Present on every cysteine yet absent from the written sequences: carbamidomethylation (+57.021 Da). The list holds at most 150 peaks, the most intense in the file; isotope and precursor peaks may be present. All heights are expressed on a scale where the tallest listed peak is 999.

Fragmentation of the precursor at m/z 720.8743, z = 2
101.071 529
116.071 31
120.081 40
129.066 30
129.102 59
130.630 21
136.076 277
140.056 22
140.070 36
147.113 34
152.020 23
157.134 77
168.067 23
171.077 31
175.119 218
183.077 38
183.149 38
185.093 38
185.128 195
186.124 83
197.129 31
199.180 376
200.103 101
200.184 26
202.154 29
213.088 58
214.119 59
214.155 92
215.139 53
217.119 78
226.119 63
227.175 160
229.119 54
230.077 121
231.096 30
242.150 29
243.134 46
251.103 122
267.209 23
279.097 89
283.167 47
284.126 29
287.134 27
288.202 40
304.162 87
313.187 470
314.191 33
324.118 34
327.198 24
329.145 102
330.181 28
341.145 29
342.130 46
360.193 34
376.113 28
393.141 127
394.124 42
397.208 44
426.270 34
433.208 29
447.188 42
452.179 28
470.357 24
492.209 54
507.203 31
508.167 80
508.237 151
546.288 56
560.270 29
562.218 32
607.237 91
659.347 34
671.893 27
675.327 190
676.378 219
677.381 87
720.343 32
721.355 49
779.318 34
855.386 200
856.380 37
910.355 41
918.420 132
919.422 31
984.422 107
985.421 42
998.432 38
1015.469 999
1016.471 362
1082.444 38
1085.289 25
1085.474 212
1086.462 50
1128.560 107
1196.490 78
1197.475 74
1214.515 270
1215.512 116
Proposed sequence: LAQLPGADELEER
Probability: 90%
Elemental formula: C61H101N17O23 | Matched intensity: 42% | Bond coverage: 9 of 12 | Observed mass: 1439.734 Da | Order not shown by the fragments: L1-A2, G6-D8
Assignments:
- 101.071: immonium Q
- 157.134: a2
- 175.119: y1
- 185.128: b2
- 226.119: internal-PGA
- 287.134: y2-NH3
- 304.162: y2
- 313.187: b3
- 314.191: b3 isotope
- 341.145: internal-PGAD
- 426.270: b4
- 433.208: y3
- 508.237: y9^2
- 546.288: y4
- 675.327: y5
- 918.420: y8
- 919.422: y8 isotope
- 1015.469: y9
- 1016.471: y9 isotope
- 1128.560: y10

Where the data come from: Proteins were subjected to digestion with trypsin. Spectra from Q Exactive, fragmentation method HCD.